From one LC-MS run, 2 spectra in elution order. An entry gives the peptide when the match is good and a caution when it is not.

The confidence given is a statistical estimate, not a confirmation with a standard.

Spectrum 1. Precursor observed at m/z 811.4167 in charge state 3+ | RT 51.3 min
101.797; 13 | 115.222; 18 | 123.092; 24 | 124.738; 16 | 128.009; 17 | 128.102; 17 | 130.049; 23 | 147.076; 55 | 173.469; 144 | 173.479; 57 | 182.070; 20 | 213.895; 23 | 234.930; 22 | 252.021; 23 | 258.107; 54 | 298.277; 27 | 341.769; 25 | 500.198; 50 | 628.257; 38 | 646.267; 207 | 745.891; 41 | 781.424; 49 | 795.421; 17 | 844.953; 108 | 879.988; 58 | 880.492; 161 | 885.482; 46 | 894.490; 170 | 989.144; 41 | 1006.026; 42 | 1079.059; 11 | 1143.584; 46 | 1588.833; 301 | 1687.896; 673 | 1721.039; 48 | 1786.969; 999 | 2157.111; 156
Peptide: EDARSSKPAAKKKATMQGDREQ
Posterior probability: 60%
Peak labels:
- y16, 1786.969
- b6, 646.267
- b20, 2157.111
- y1, 147.076
- y2-H2O, 258.107
- b21++, 1143.584
- y16-NH3++, 885.482
- y13++, 745.891
- b6-H2O, 628.257
- y1-NH3, 130.049
- b20++, 1079.059

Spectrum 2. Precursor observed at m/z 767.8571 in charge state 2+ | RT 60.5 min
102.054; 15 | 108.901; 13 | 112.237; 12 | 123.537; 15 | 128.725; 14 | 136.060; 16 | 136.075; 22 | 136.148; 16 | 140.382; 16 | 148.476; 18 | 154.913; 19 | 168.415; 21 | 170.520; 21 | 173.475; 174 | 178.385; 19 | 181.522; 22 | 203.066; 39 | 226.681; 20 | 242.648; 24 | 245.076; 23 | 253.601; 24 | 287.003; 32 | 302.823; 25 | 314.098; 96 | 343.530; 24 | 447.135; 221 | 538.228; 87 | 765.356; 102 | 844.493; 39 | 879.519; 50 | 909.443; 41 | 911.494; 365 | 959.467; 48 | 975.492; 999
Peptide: DSEDLPLNISREM(ox)
Posterior probability: 90%
Chemical formula: C62H103N17O26S; Order not shown by the fragments: D1-S2, E3-D4, P6-L7, N8-I9, S10-M13
Peak labels:
- y8, 975.492
- y8-CH4SO, 911.494
- b4, 447.135
- y6, 765.356
- b3-H2O, 314.098
- y4, 538.228
- b2, 203.066
- internal-ED, 245.076
- imm E, 102.054

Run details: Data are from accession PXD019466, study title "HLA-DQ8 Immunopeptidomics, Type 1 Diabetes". The analysed material came from Homo sapiens. Sample conditions: material: B lymphoblastoid cells (EBV-transformed), HLA-DQ8 immunopurified peptides; extract: anti-HLA-DQ immunoaffinity, acid elution. Was there a digestion step? No, the peptides were measured without protease treatment. Spectrometer: Orbitrap Fusion.